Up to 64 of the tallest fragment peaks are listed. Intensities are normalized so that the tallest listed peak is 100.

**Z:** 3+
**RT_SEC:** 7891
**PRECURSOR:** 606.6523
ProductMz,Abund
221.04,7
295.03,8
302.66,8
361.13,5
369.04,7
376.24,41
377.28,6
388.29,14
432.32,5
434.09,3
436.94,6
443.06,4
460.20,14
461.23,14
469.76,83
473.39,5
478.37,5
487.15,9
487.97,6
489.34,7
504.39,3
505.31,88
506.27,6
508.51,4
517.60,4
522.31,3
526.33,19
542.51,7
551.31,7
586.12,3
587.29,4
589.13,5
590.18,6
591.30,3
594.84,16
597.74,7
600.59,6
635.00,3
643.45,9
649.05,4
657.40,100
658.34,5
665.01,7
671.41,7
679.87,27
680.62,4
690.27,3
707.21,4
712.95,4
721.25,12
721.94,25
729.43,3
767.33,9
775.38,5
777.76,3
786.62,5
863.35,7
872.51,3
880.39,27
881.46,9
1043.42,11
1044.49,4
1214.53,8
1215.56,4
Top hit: VFNVFC[Carbamidomethyl]LYGNVEK[TMT6plex], probability 99%
Modified residues: carbamidomethylation on C6 and a TMT 6/10/11-plex tag on K13; Molecular formula: C82[13C]4H129N18[15N]O22S; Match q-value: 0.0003; From protein: Heterogeneous nuclear ribonucleoprotein L (HNRNPL, P14866); Taxon: Homo sapiens; Observed mass: 1816.935 Da
Fragment assignments: 657.40 = b11++, 505.31 = y2, 469.76 = y6++, 376.24 = y1, 679.87 = y9++, 880.39 = b7, 721.94 = b12++, 526.33 = y7++, 460.20 = b4, 388.29 = y5++, 1043.42 = b8, 767.33 = b6, 881.46 = b7 13C, 1214.53 = b10, 302.66 = y3++, 863.35 = b7-NH3, 506.27 = y2 13C, 377.28 = y1 13C, 786.62 = y11++, 361.13 = b3, 775.38 = y5, 1044.49 = b8 13C, 1215.56 = b10 13C, 587.29 = y3-NH3, 729.43 = y10++, 522.31 = b8++

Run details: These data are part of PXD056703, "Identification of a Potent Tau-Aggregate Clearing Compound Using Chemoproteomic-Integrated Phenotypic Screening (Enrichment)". This one is from Homo sapiens. Digested with trypsin. The fragmentation method was CID, and the measurements were made on Orbitrap Fusion Lumos. Expect fragment mass errors of up to 0.5 m/z.